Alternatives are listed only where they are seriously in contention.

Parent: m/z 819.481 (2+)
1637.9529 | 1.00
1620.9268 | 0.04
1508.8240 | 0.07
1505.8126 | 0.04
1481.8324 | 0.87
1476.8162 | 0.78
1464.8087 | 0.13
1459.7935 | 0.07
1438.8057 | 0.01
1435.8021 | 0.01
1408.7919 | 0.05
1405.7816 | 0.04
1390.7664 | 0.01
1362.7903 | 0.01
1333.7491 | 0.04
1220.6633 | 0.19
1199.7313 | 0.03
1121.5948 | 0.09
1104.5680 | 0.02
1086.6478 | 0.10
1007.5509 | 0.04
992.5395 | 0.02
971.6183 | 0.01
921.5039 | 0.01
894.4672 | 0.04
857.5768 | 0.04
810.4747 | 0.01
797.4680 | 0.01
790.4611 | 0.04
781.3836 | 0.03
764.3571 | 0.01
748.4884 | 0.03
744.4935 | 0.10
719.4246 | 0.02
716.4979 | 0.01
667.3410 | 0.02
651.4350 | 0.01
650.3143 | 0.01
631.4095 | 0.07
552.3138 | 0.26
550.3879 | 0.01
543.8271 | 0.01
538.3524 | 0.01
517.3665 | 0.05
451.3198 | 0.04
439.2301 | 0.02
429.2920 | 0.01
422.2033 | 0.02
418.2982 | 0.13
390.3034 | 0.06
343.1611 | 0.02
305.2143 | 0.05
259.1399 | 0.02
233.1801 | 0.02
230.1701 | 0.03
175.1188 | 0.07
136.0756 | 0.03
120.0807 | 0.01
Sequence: (+304.21)-IVNLLNDLYTR (99%)
Modifications: a TMTpro tag on the N-terminus | Chemical formula: C68[13C]7H125N17[15N]2O21 | Explained intensity: 51% | Bond coverage: 10 of 10 | Source protein: Guanylate cyclase soluble subunit beta-1 (Gucy1b1, P20595) | Residues: 446-456 | Species: Rattus norvegicus | Precursor neutral mass: 1636.947 Da
Interpreted peaks: 136.0756 (imm(Y)); 175.1188 (y1); 259.1399 (y2-17); 305.2143 (cleaved tag); 343.1611 (internal LND); 390.3034 (a1); 418.2982 (b1); 422.2033 (y3-17); 439.2301 (y3); 517.3665 (b2); 552.3138 (y4); 631.4095 (b3); 650.3143 (y5-17); 667.3410 (y5); 716.4979 (a4); 744.4935 (b4); 764.3571 (y6-17); 781.3836 (y6); 810.4747 (p-18(2+)); 857.5768 (b5); 894.4672 (y7); 971.6183 (b6); 1007.5509 (y8); 1086.6478 (b7); 1104.5680 (y9-17); 1121.5948 (y9); 1199.7313 (b8); 1220.6633 (y10); 1362.7903 (b9); 1637.9529 (p)

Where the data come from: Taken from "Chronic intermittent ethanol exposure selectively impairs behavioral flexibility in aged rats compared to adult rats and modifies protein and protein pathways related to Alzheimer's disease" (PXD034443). Source species: Rattus norvegicus. Experimental condition: material: hippocampus; time: young adult (8 weeks old at start); tmt mix: ethanol gavage and water gavage rats; fraction: 22. enzyme=trypsin. For these measurements the instrument was Q Exactive HF.